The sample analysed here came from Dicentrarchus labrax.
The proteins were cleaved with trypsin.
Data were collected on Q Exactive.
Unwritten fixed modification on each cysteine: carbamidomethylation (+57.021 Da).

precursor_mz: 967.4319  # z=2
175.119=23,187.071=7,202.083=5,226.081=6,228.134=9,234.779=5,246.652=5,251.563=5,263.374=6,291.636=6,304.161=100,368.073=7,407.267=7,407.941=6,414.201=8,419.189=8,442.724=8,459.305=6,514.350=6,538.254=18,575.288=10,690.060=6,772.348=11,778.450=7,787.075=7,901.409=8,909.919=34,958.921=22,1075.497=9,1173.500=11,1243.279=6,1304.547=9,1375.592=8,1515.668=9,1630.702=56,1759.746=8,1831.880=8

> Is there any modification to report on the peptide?
No, none.

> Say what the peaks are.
[(304.161, "y2"), (1630.702, "b14"), (909.919, "y15²⁺"), (175.119, "y1"), (958.921, "p-NH3²⁺"), (538.254, "y8²⁺"), (1173.500, "y9-NH3"), (575.288, "y4"), (1075.497, "y8"), (1304.547, "y10-NH3"), (1515.668, "b13"), (228.134, "LN internal"), (1759.746, "b15"), (414.201, "b4"), (419.189, "y3"), (901.409, "y15-NH3²⁺"), (187.071, "b2")]

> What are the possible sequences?
1) DALNQAMDEELERDER, probability 99%